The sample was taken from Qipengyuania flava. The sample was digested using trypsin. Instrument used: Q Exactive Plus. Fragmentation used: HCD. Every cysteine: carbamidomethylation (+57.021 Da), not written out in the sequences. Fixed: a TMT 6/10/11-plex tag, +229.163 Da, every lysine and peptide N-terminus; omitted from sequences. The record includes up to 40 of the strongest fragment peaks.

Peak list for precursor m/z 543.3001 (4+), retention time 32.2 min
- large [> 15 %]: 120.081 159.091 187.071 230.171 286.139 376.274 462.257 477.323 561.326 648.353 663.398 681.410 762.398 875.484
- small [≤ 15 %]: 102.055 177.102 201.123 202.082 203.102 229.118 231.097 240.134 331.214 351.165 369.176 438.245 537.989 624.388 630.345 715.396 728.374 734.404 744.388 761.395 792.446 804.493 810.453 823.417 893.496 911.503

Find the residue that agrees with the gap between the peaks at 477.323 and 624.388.
gap=147.065; residue=phenylalanine (F); residue mass=147.068

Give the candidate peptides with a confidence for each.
{"TMVSNLVEGVTEGFTK": 0.99}

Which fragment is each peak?
- imm(E), 102.055
- imm(F), 120.081
- EG internal, 187.071
- VT internal, 201.123
- SN internal, 202.082
- TE-CO internal, 203.102
- VE internal, 229.118
- cleaved tag, 230.171
- TE internal, 231.097
- VEG internal, 286.139
- b1, 331.214
- y1, 376.274
- b2, 462.257
- y2, 477.323
- b3, 561.326
- y3, 624.388
- b4-H2O, 630.345
- b4, 648.353
- y4-H2O, 663.398
- y4, 681.410
- a5, 734.404
- b5-H2O, 744.388
- b5, 762.398
- y5-H2O, 792.446
- y5, 810.453
- b6, 875.484
- y6-H2O, 893.496
- y6, 911.503